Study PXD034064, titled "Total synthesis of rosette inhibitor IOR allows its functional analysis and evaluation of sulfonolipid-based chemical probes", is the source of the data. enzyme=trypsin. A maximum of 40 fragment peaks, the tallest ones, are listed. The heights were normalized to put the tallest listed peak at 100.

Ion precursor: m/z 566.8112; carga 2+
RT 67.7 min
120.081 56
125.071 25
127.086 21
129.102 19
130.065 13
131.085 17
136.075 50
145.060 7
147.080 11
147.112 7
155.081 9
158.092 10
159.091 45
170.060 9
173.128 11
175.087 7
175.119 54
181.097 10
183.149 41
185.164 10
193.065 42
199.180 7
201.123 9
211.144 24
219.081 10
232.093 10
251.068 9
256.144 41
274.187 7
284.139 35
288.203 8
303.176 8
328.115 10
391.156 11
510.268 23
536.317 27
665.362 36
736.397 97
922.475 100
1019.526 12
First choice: LPWAEYVVR 99%
Modified residues: none
Explained intensity: 63%
Cleavages seen: 7 of 8
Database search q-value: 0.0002
Protein match: Uncharacterized protein (PTSG_10987, F2USD6)
Residues: 309-317
Ions assigned: {"Y immonium": 136.08, "y1-NH3": 158.09, "W immonium": 159.09, "y1": 175.12, "a2": 183.15, "b2": 211.14, "int. PW-CO": 256.14, "y2": 274.19, "int. PW": 284.14, "y8++": 510.27, "y4": 536.32, "y5": 665.36, "y6": 736.40, "y7": 922.48, "y8": 1019.53}